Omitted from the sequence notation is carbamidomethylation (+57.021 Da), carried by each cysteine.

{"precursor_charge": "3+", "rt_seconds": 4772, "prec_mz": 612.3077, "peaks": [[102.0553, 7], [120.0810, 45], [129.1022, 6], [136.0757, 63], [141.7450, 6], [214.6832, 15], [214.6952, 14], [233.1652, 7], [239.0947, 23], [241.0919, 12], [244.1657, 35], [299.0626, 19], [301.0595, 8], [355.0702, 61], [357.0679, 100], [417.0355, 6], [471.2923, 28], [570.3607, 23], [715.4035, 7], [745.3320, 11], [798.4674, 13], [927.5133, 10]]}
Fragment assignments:
m/z 244.1657: y2
m/z 471.2923: y5
m/z 570.3607: y6
m/z 798.4674: y8
m/z 927.5133: y9
m/z 745.3320: b7
m/z 129.1022: y1-H2O
m/z 102.0553: immonium E
m/z 136.0757: immonium Y
ID: STLEENAYEDIVGGLPK
Reliability: fairly high
Modifications: none
Molecular formula: C80H127N19O30
Calculated mass: 1833.8996 Da
Precursor error: +0.9 ppm
Bonds covered: 6 of 16
Taxon: Mus musculus
Residues the ladder does not order: S1-A7, D10-I11, G13-L15, P16-K17

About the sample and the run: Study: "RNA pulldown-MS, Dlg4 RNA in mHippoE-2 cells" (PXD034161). Taxonomy: Mus musculus. Sample conditions: strain: mHippoE-2; material: hippocampal cell line lysate; extract: RNA pulldown, streptavidin-agarose, biotin elution. The digesting enzyme was trypsin. Instrument of acquisition: Q Exactive HF.